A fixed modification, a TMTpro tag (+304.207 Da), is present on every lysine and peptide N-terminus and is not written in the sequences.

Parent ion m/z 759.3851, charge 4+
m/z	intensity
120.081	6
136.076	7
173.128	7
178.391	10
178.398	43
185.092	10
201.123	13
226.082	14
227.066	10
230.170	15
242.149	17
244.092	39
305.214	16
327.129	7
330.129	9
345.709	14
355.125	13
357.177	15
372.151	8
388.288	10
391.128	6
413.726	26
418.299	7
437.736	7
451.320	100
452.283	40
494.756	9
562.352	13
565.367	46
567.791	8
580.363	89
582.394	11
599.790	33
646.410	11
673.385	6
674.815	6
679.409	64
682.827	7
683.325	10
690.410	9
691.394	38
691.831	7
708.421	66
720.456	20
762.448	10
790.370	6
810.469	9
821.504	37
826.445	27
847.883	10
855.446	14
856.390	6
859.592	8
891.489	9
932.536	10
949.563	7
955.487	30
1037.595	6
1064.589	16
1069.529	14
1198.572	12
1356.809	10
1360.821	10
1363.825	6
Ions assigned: 120.081: imm. F | 173.128: int(TV-CO) | 201.123: int(TV) | 226.082: int(EN-H2O) | 242.149: int(LQ) | 244.092: int(EN) | 305.214: whole tag | 330.129: int(VDD) | 345.709: y3-H2O++ | 357.177: int(DLQ) | 372.151: int(QDQ) | 391.128: int(NM(+15.99)E) | 451.320: y1 | 452.283: b1 | 562.352: y2-H2O | 565.367: b2 | 580.363: y2 | 679.409: b3 | 690.410: y3-H2O | 691.394: y3-NH3 | 708.421: y3 | 762.448: b4-CH4SO | 821.504: y4 | 826.445: b4 | 891.489: b5-CH4SO | 932.536: y5-NH3 | 949.563: y5 | 955.487: b5 | 1064.589: y6 | 1069.529: b6 | 1198.572: b7
Sequence: FLNM(+15.99)ENETTVDDLQDQLQEK
Estimated probability: 99%
Elemental formula: C117[13C]14H210N28[15N]4O47S; Bond coverage: 13 of 19; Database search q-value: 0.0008; Source protein: Binder of USO1 and GRH1 protein 1 (BUG1, Q12191); Residues: 219-238; Species: Saccharomyces cerevisiae; Measured neutral mass: 3033.511 Da; Order not fixed by the main ion series: T8-Q14

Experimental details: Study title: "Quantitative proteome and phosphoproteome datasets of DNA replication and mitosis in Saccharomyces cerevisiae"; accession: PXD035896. The sample was sourced from Saccharomyces cerevisiae. The study profiles proteome and phosphoproteome changes during S-phase progression and mitotic arrest in budding yeast. Triplicate cultures were synchronized in G1 with alpha factor and released into fresh medium (harvested at 30 and 40 min, early and late S-phase) or into nocodazole (harvested at 90 min, mitotic arrest). Samples were multiplexed with TMT isobaric tags. Sample conditions: strain: W303; material: cells; genotype: wild type; medium: YEPD (yeast extract, peptone, glucose); method: TMT isobaric labelling. Proteolysis: trypsin. Frag. method: HCD.